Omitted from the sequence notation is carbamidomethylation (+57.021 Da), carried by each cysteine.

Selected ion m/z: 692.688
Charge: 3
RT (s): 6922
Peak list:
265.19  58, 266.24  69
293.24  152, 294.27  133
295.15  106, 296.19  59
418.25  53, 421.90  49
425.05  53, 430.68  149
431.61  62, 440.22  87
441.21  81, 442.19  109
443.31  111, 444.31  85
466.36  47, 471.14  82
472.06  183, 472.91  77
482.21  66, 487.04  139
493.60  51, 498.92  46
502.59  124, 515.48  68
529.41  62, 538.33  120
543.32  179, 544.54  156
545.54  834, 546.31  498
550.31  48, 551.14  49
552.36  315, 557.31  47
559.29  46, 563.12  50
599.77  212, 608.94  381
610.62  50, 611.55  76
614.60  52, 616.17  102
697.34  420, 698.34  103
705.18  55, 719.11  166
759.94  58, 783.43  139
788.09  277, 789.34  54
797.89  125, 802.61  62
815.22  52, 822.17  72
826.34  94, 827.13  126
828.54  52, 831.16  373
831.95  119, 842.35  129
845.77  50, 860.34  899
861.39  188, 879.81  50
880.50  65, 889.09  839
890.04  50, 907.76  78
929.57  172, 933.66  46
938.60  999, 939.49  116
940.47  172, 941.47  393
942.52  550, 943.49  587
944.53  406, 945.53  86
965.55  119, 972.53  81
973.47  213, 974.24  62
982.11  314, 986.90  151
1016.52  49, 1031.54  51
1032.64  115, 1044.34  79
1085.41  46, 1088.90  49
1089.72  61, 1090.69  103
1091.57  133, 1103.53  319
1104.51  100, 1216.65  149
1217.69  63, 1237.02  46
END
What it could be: {"LSVDSGLRGFAIYGGTGYDK": "almost certain"}
Chemical formula: C93H142N24O30; Calculated monoisotopic mass: 2075.0324 Da; Matched intensity: 47%; Bond coverage: 16 of 19; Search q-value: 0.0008; From protein: ATP-dependent RNA helicase (B9G79_02180, A0A1Z3N4Q4); Residues: 115-134; Observed mass: 2075.042 Da; Order not fixed by the main ion series: L7-R8, G15-T16, Y18-D19
Peak assignments: y(3) 425.05; y(8) 2+ 430.68; b(9) 2+ 443.31; y(4) 482.21; b(11)-H2O 2+ 543.32; b(11) 2+ 552.36; b(6) 559.29; b(12) 2+ 608.94; y(7) 697.34; y(7) iso1 698.34; b(14) 2+ 719.11; y(15) 2+ 788.09; b(16) 2+ 797.89; b(17) 2+ 826.34; b(8) 828.54; y(16) 2+ 831.16; y(8)-H2O 842.35; y(8) 860.34; y(8) iso1 861.39; y(17) 2+ 889.09; y(18)-H2O 2+ 929.57; y(18) 2+ 938.60; b(19) 2+ 965.55; y(9) 973.47; y(19) 2+ 982.11; b(10) 1032.64; y(10) 1044.34; b(11) 1103.53; b(11) iso1 1104.51; b(12) 1216.65; b(12) iso1 1217.69

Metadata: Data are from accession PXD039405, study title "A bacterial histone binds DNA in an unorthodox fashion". The study tests whether the histone-fold protein Bd0055 is an abundant chromatin component in the predatory bacterium Bdellovibrio bacteriovorus. Label-free proteomics was done on whole cell extracts of attack-phase cells and on sucrose-gradient fractions (soluble top fraction versus nucleoid fraction) to measure protein abundance and nucleoid enrichment. This deposit holds whole cell extract runs and top-fraction runs, each in duplicate. Sample conditions: organism: Bdellovibrio bacteriovorus; material: cells; extract: sucrose gradient top fraction (soluble cytosolic proteins); method: LTQ Orbitrap Velos, CID, 120 min stepped gradient. Proteolysis was carried out with trypsin. The peptide ions were fragmented by CID. Expect fragment mass errors of up to 0.5 m/z.